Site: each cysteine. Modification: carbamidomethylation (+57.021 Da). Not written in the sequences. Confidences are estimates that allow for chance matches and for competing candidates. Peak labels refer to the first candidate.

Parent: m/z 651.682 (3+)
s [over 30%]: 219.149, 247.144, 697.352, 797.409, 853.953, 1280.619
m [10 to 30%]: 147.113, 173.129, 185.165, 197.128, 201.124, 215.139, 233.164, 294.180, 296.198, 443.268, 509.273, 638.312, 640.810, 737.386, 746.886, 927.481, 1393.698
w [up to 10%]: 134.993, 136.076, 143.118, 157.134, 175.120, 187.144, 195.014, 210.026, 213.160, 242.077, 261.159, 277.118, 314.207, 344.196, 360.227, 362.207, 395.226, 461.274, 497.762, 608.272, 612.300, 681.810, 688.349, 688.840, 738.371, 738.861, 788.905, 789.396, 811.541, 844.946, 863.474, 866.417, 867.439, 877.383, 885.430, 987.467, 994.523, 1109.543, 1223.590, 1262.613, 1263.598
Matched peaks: y1 +K (147.11), y2 +F (294.18), y3 +T (395.23), y4 +N (509.27), y5 +E (638.31), y6 +V (737.39), y7 +E (866.42), y8 +K (994.52), y8^2 (497.76), y9 +D (1109.54), y10 +N (1223.59), y10^2 (612.30), y11 +G (1280.62), y11^2 (640.81), y12 +L (1393.70), y12^2 (697.35), y13^2 +V (746.89), y14^2 +T (797.41), y15^2 +L (853.95), y16^2 +F (927.48), b2 +VF (247.14), b3 +L (360.23), b4 +T (461.27), y11-18 (1262.61), y11-17 (1263.60), y12-18^2 (688.35), y12-17^2 (688.84), y13-17^2 (738.37), y14-17^2 (788.91), y15-18^2 (844.95), b4-18 (443.27), a2 (219.15), internal TV-28 (173.13), internal VL-28 (185.17), internal LT-28 (187.14), internal LT-18 (197.13), internal TV (201.12), internal VL (213.16), internal LT (215.14), internal FL-28 (233.16), internal FL (261.16), internal LTV-18 (296.20), internal LTV (314.21), internal FLT-18 (344.20), internal FLT (362.21)
Matches:
  VFLTVLGNDKEVENTFK | 99%
Modifications: none | Molecular formula: C89H141N21O28 | Share of listed intensity explained: 88% | Backbone bonds with an ion: 16 of 16 | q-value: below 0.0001 | Source protein: Ribosome-binding factor A (rbfA, P65966) | Neutral mass: 1952.024 Da | Residues whose order the peaks leave open: none

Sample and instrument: The sample was sourced from Staphylococcus aureus. The sample: material: cytoplasmic proteins; method: label-free nanoLC-MS/MS. The digesting enzyme was trypsin.